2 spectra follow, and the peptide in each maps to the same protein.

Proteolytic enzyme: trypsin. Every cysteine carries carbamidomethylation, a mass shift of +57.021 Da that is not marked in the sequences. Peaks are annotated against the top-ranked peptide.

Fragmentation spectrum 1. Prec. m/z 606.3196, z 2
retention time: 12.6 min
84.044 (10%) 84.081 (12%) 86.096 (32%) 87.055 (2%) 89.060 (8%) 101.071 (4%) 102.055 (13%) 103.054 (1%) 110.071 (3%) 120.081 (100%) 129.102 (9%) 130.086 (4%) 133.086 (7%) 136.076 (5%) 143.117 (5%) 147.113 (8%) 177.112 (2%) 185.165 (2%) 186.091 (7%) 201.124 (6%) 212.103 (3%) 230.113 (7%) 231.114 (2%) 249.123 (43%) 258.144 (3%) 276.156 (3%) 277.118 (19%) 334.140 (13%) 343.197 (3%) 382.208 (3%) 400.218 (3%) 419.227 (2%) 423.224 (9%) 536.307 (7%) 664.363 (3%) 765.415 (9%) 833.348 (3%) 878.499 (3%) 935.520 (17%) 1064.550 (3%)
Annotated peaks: y1 = 147.113, y2 = 276.156, y3 = 423.224, y4 = 536.307, y5 = 664.363, y6 = 765.415, y7 = 878.499, y8 = 935.520, b2 = 277.118, b3 = 334.140, y1-H2O = 129.102, y1-NH3 = 130.086, y2-H2O = 258.144, a2 = 249.123, TQ-H2O internal = 212.103, TQ internal = 230.113, LTQ internal = 343.197, GLTQ internal = 400.218, imm(E-H2O) = 84.044, imm(K-NH3) = 84.081, imm(L/I) = 86.096, imm(Q) = 101.071, imm(E) = 102.055, imm(F) = 120.081, TQ internal iso1 = 231.114
Candidate peptides:
#1 FEGLTQIFQ[Deamidated]K, probability 0.99

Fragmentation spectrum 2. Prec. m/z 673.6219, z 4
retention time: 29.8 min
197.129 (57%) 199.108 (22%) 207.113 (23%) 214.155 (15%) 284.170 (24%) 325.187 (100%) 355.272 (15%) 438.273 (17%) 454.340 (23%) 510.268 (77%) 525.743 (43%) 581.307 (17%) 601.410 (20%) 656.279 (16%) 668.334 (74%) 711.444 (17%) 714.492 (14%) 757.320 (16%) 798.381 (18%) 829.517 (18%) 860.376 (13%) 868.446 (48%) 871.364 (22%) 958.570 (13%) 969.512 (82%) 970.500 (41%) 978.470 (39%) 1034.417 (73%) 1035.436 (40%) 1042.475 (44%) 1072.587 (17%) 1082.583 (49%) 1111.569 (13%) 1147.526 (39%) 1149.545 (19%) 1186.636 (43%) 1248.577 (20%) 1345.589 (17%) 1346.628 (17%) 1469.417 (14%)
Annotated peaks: y2 = 284.170, y3²⁺ = 207.113, y4 = 510.268, y5 = 581.307, y6 = 668.334, y8 = 868.446, y9 = 969.512, y10 = 1082.583, b3 = 355.272, b4 = 454.340, b5 = 601.410, b6 = 714.492, b7 = 829.517, b8 = 958.570, b9 = 1072.587, b10 = 1186.636, VP internal = 197.129, PVQ internal = 325.187, PVQL internal = 438.273, y9 iso1 = 970.500
Candidate peptides:
#1 KLIVFLN[Deamidated]ENNVPVQLTSISAPEHK, probability 0.95

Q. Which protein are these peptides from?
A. Bacterial non-heme ferritin (ftnA, P52093, Helicobacter pylori).

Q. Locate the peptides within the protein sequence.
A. KLIVFLNENNVPVQLTSISAPEHK (56-79), FEGLTQIFQK (80-89).

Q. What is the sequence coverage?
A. 34 of the 167 residues, or 20%.